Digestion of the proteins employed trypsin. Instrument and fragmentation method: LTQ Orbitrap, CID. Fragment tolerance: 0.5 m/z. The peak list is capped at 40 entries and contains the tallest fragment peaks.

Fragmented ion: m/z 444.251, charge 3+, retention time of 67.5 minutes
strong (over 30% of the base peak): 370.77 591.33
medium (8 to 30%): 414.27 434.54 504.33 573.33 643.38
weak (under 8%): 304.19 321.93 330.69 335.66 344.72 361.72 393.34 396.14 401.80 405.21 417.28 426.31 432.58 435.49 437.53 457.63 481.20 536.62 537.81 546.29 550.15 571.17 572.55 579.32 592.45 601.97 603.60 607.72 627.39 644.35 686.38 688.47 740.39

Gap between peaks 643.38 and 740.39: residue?
Gap 97.01: proline (P), residue mass 97.05.

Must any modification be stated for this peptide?
No, none to report.

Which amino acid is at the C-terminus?
R = arginine.

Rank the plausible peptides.
KYLVSPPEIER
Conf.: 0.99

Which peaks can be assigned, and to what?
y_2 (304.19) | y_3 (417.28) | y_4 (546.29) | y_5 (643.38) | y_6 (740.39) | y_6^2 (370.77) | y_7^2 (414.27) | y_10^2 (601.97) | b_3 (405.21) | b_4 (504.33) | b_5 (591.33) | b_6 (688.47) | b_6^2 (344.72) | b_7^2 (393.34) | b_5-18 (573.33) | b_5+i (592.45) | y_5+i (644.35)

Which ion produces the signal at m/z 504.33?
m/z 504.33 represents b_4, namely the first 4 residues (KYLV), charge 1+.